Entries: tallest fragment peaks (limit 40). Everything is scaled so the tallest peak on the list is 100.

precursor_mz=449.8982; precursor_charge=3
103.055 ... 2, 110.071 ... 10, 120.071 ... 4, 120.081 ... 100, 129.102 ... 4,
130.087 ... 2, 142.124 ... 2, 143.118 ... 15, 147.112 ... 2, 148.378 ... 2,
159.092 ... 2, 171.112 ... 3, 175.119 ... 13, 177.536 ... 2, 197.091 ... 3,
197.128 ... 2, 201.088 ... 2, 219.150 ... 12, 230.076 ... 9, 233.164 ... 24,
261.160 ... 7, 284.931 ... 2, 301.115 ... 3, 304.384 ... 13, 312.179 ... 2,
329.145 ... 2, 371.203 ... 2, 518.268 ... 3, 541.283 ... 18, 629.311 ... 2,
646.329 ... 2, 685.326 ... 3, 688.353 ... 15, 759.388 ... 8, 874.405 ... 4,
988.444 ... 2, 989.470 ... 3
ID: LFVNDAFGTAHR
Confidence: 99%
Alternatives: none found
Modified residues: none
Chemical formula: C61H90N18O17
Calculated monoisotopic mass: 1346.6731 Da
Backbone bonds with an ion: 7 of 11
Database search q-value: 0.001
Stretches of unproven order: L1-F2, V3-N4, G8-A10
Identified fragments: 120.081 = F immonium, 233.164 = a2, 541.283 = y5, 688.353 = y6, 175.119 = y1, 110.071 = H immonium, 230.076 = internal-ND, 759.388 = y7, 261.160 = b2, 874.405 = y8, 301.115 = internal-NDA, 329.145 = internal-VND, 312.179 = y2

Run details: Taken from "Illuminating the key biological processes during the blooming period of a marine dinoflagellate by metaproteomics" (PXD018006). Sampled organism(s): Prorocentrum donghaiense. Proteolytic enzyme: trypsin. Acquisition: HCD on Q Exactive HF.